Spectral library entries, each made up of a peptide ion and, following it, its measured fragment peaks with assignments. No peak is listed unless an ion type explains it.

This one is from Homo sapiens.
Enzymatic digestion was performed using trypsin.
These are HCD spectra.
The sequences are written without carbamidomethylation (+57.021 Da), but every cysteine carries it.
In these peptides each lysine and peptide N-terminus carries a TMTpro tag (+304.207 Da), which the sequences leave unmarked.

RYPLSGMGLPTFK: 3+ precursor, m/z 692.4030
120.081/39 [Imm-F]  136.075/14 [Imm-Y]
231.161/8 [b1++]  305.216/23 [tag ion]
398.748/12 [y4++]  451.321/100 [y1]
461.316/9 [b1]  555.309/11 [b7++]
583.819/62 [b8++]  584.320/72 [b8++ iso1]
598.389/63 [y2]  607.354/18 [b2-NH3]
640.361/21 [b9++]  640.863/22 [b9++ iso1]
699.436/45 [y3]  796.488/73 [y4]
1092.581/12 [b7-NH3]  1149.602/9 [b8-NH3]
1150.608/9 [b8-NH3 iso1]  1166.631/36 [b8]
1167.632/43 [b8 iso1]  1251.719/65 [a9]
1252.722/88 [a9 iso1]  1279.712/15 [b9]
Estimated confidence: secure

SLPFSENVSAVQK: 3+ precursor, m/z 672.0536
159.076/3 [int. SA]  186.124/6 [int. NV-CO]
189.087/5 [int. SE-CO]  199.071/9 [int. SE-H2O]
214.118/3 [int. NV]  217.082/13 [int. SE]
217.133/4 [int. PF-CO]  226.082/7 [int. EN-H2O]
228.134/3 [int. VQ]  240.134/3 [int. VSA-H2O]
244.093/6 [int. EN]  245.128/4 [int. PF]
258.145/3 [int. VSA]  281.679/6 [y2-NH3++]
290.193/3 [y2++]  305.215/8 [tag ion]
313.114/3 [int. SEN-H2O]  314.150/11 [int. PFS-H2O]
331.124/12 [int. SEN]  332.160/4 [int. PFS]
392.247/20 [b1]  451.321/51 [y1]
477.336/8 [a2]  487.320/10 [b2-H2O]
505.331/100 [b2]  561.368/8 [y2-H2O]
562.352/22 [y2-NH3]  575.245/8 [int. PFSEN]
579.379/57 [y2]  602.382/4 [b3]
674.313/2 [int. PFSENV]  678.447/30 [y3]
721.457/11 [a4]  749.449/60 [b4]
818.473/18 [b5-H2O]  937.529/5 [a6]
947.516/7 [b6-H2O]  965.526/29 [b6]
1079.568/24 [b7]
Estimated confidence: secure

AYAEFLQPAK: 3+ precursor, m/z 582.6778
120.081/100 [Imm-F]  136.076/7 [Imm-Y]
305.217/10 [tag ion]  310.210/10 [y3++]
376.254/12 [b1]  451.321/38 [y1]
522.357/26 [y2]  539.316/17 [b2]
610.352/23 [b3]  619.412/64 [y3]
711.399/12 [a4]  730.438/14 [y4-NH3]
739.396/84 [b4]  858.469/7 [a5]
886.464/34 [b5]  999.551/7 [b6]
Estimated confidence: probable

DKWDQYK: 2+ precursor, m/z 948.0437
305.215/38 [tag ion]  420.242/35 [b1]
451.322/55 [y1]  577.324/13 [b4++]
614.385/23 [y2]  725.414/20 [y3-NH3]
734.421/11 [int. KWD]  738.429/25 [y6++]
742.443/58 [y3]  852.552/26 [b2]
857.467/19 [y4]  1010.629/14 [a3]
1038.625/13 [b3]  1043.540/16 [y5]
1153.653/100 [b4]  1281.700/21 [b5]
1444.769/20 [b6]  1475.845/23 [y6]
Estimated confidence: secure